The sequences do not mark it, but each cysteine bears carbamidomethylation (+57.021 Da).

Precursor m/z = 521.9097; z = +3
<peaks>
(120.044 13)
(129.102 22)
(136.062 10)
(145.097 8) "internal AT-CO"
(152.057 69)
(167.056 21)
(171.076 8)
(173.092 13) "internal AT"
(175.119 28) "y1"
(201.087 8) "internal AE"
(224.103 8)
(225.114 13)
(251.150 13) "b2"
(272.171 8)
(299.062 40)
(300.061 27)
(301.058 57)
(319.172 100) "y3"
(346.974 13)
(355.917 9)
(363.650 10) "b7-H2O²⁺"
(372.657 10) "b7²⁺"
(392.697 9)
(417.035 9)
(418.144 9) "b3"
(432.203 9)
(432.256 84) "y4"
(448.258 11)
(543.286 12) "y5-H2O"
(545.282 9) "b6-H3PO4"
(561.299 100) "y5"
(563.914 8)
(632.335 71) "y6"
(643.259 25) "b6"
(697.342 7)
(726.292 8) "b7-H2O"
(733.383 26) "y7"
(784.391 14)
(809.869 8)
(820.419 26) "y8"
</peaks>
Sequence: LHS[Phospho]PGATSTAELGSR
Conf.: 99%
Chemical formula: C61H103N20O26P; Mass error: -1.1 ppm; Intensity explained: 59%; Bond coverage: 10 of 14; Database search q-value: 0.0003; From protein: Centrosome-associated protein CEP250 (CEP250, Q9BV73); Location: 2227-2241

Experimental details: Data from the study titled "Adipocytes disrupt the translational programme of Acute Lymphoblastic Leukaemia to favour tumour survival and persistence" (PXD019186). Organism of origin: Homo sapiens. Sample details: strain: Nalm-6; material: leukaemia cells isolated from co-culture; health: acute lymphoblastic leukaemia; medium: RPMI 1640 with 10% FBS; extract: phosphopeptides (TiO2 enrichment). Enzyme used for proteolysis: trypsin. The instrument used was Q Exactive.